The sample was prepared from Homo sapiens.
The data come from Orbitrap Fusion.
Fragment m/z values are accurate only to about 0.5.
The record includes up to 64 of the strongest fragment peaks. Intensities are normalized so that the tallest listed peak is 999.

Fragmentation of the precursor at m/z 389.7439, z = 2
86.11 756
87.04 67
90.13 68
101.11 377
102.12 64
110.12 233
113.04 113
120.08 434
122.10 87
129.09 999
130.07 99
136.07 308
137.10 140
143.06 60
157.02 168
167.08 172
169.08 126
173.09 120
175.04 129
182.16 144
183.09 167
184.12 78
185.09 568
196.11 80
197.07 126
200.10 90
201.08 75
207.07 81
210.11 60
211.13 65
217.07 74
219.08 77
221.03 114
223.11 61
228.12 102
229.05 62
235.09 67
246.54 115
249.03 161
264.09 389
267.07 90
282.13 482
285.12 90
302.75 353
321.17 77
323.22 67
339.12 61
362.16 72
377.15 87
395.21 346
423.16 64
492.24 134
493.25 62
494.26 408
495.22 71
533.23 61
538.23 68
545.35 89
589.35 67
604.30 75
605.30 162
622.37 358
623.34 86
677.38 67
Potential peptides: {"GVQVLPR[Label:13C(6)15N(4)]": "99%"}
Modifications: a heavy SILAC label on R7 | Elemental formula: C28[13C]6H61N7[15N]4O9 | Calculated monoisotopic mass: 777.4736 Da | Precursor mass error: -0.5 ppm | Backbone bonds with an ion: 5 of 6 | Species: Homo sapiens | Order taken from the database: G1-V2
Explained peaks: 185.09 (y1 +R[Label:13C(6)15N(4)]), 282.13 (y2 +P), 395.21 (y3 +L), 494.26 (y4 +V), 622.37 (y5 +Q), 157.02 (b2 +GV), 285.12 (b3 +Q), 167.08 (y1-H2O), 264.09 (y2-H2O), 377.15 (y3-H2O), 604.30 (y5-H2O), 605.30 (y5-NH3), 267.07 (b3-H2O), 129.09 (a2), 86.11 (imm L/I), 495.22 (y4 13C), 623.34 (y5 13C)